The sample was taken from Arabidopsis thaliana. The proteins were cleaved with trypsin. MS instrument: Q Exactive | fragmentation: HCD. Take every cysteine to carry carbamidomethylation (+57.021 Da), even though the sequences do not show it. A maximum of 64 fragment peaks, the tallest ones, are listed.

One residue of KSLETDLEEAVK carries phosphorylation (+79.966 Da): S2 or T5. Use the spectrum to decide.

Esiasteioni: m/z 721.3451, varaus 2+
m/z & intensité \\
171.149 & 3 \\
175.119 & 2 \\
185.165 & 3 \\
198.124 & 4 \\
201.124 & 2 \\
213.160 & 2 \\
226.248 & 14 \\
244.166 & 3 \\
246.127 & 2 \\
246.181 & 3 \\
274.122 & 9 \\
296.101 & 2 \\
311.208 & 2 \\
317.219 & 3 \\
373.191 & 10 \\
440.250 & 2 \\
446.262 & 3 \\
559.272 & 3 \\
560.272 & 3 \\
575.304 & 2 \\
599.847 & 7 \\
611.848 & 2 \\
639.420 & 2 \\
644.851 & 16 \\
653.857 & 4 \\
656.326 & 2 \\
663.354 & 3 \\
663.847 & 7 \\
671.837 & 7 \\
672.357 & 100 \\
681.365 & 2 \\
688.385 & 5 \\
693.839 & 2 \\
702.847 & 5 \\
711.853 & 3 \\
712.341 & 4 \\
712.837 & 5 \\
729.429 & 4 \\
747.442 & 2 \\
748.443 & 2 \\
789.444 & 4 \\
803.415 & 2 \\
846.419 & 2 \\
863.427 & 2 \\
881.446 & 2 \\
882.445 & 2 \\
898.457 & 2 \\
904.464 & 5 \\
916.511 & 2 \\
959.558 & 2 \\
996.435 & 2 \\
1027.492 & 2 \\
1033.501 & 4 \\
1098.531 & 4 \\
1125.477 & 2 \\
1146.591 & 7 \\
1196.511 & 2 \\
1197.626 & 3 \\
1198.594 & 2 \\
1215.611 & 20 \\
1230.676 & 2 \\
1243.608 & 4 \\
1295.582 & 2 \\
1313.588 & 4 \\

y8 at 904.464, y9 at 1033.501 and y10 at 1146.591 can be matched with the modification on S2, but not with it on T5. It sits on S2: KS(ph)LETDLEEAVK.

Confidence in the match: 0.99
Peaks accounted for:
- b2-H3PO4, 198.124
- y2, 246.181
- b2, 296.101
- b3-H3PO4, 311.208
- y3, 317.219
- b4-H3PO4, 440.250
- y4, 446.262
- y5, 575.304
- b6-H3PO4, 656.326
- parent-H3PO4++, 672.357
- y6, 688.385
- parent-H2O++, 712.341
- parent-NH3++, 712.837
- y7, 803.415
- b8-H3PO4, 898.457
- y8, 904.464
- b8, 996.435
- b9-H3PO4, 1027.492
- y9, 1033.501
- b10-H3PO4, 1098.531
- b9, 1125.477
- y10, 1146.591
- b10, 1196.511
- y11-H3PO4, 1215.611
- b11, 1295.582
- y11, 1313.588